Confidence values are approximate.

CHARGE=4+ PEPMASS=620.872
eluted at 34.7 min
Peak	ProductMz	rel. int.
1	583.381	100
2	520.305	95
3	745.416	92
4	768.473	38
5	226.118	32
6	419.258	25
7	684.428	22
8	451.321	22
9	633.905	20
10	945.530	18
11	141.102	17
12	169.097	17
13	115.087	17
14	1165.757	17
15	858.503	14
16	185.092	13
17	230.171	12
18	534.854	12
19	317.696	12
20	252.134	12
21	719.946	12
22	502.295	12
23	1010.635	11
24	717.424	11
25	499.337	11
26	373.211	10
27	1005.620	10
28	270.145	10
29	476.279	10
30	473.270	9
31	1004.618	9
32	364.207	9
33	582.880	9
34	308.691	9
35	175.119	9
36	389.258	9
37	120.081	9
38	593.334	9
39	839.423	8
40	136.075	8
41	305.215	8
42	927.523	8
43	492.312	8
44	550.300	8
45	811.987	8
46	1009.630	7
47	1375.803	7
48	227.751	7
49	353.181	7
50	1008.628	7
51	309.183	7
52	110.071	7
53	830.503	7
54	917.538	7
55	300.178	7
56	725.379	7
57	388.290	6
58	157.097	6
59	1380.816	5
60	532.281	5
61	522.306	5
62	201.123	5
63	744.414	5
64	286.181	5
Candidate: [TMTpro]-NTPQLSPATTPANK[TMTpro]K[TMTpro], 0.99
Calculated monoisotopic mass: 2479.4580 Da | Cleavages seen: 12 of 14 | Precursor neutral mass: 2479.459 Da | Peptide ends: one end was not made by the enzyme | Order taken from the database: P3-Q4, N13-K14
Identified fragments: int(PA-28) (141.102), int(SP-28) (157.097), int(PA) (169.097), int(SP) (185.092), int(LS) (201.123), int(PQ) (226.118), int(PAT-18) (252.134), int(PAT) (270.145), whole tag (305.215), y5^3 (389.258), b1 (419.258), y1 (451.321), a2 (492.312), y3^2 (499.337), b2-18 (502.295), b2 (520.305), y4^2 (534.854), y5^2 (583.381), y6^2 (633.905), y7^2 (684.428), a4 (717.424), y8^2 (719.946), b4 (745.416), y9^2 (768.473), y10^2 (811.987), a5 (830.503), b5 (858.503), a6 (917.538), b6-18 (927.523), b6 (945.530), y5 (1165.757)

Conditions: The analysed material came from Homo sapiens. Experimental condition: material: cells. The enzyme used for digestion was trypsin. Fragmentation | HCD.